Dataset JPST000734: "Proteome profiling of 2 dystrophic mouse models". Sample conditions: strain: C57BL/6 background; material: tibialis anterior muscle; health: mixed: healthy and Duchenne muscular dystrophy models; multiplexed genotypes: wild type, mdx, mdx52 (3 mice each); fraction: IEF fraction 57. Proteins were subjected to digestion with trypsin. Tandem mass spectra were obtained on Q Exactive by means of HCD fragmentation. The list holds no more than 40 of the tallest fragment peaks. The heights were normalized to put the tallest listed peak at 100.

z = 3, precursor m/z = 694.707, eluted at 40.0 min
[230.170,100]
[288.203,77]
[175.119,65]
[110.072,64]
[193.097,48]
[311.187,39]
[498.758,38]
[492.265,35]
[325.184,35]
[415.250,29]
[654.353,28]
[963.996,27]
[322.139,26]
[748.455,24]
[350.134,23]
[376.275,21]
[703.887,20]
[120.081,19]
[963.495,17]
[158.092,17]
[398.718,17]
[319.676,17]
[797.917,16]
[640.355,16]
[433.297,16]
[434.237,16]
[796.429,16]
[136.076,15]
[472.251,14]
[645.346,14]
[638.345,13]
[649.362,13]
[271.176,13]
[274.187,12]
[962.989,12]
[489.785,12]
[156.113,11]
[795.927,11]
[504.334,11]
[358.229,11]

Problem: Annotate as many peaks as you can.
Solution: 175.119 -> y_1 | 288.203 -> y_2 | 795.927 -> y_13^2 | 492.265 -> b_2 | 489.785 -> b_4^2 | 654.353 -> b_8^2 | 703.887 -> b_9^2 | 797.917 -> b_11^2 | 158.092 -> y_1-17 | 271.176 -> y_2-17 | 645.346 -> b_8-18^2 | 120.081 -> imm F | 230.170 -> tag ion | 796.429 -> y_13^2 M+1

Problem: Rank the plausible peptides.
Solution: [TMT6plex]-FDK[TMT6plex]EGNGTVMGAELR
Estimated confidence: very likely, 90%
Competing matches: [TMT6plex]-FDK[TMT6plex]EGNGTVMGAEIR (long shot, 5%)
Mass alone cannot separate the I and L versions.

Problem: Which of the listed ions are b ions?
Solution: b2, b4, b8, b9 and b11.